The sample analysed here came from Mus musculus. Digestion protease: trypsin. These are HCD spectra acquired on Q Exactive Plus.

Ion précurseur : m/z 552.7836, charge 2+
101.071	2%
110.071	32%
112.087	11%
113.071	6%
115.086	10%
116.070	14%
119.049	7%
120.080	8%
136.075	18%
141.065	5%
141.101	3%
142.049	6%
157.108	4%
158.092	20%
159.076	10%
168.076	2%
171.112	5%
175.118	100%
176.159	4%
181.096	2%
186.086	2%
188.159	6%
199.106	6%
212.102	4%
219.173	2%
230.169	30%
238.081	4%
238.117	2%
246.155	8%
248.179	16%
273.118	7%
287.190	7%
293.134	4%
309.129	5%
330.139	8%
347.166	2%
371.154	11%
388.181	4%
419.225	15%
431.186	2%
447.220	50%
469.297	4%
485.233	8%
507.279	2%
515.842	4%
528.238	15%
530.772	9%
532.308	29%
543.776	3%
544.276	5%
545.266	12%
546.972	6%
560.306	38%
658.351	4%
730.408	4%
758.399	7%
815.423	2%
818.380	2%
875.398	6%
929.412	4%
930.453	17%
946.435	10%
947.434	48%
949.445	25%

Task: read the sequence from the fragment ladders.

Precursor (2+) at m/z 552.7836: neutral mass 1103.553 Da.

From a start of water plus a proton (19.018), the y ions read from the C-terminal end:
y1 175.118: +156.100 = R
y3 347.166: +172.048 = maybe D + G; order not shown
y5 545.266: +198.100 = maybe P + T; order not shown
y6 658.351: +113.085 = L/I
y7 818.380: +160.029 = C(+57.02)
Delta mass, final y ion to intact peptide (MH+): 286.18 = G with the terminal +229.16

b series from the N-terminal end, starting value H+ (1.007):
b1 287.190: +286.183 = G with the terminal +229.16
b2 447.220: +160.030 = C(+57.02)
b3 560.306: +113.086 = L/I
b5 758.399: +198.093 = maybe P + T; order not shown
b6 815.423: +57.024 = G
b7 930.453: +115.030 = D
From the end of the b ladder to the whole peptide (MH+, less water): 156.10 = R

That gives [+229.1629]-GC[+57.0215]L[gap 198.093]GDR; these steps do not settle the rest. Any L could be I.

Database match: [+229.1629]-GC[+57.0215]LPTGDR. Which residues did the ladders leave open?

198.093: PT, 198.100 by calculation
Total: 1103.560 Da calculated, 1103.553 Da from the precursor.

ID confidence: almost certain
Ions assigned: 112.09 imm(R-17); 141.07 internal TG-18; 157.11 y1-18; 158.09 y1-17; 159.08 internal TG; 171.11 internal PT-28; 175.12 y1; 181.10 internal PT-18; 199.11 internal PT; 230.17 tag ion; 273.12 y2-17; 287.19 b1; 330.14 y3-17; 347.17 y3; 371.15 internal PTGD; 419.23 a2; 431.19 y4-17; 447.22 b2; 528.24 y5-17; 532.31 a3; 543.78 precursor-18^2; 544.28 precursor-17^2; 545.27 y5; 560.31 b3; 658.35 y6; 730.41 a5; 758.40 b5; 815.42 b6; 818.38 y7; 930.45 b7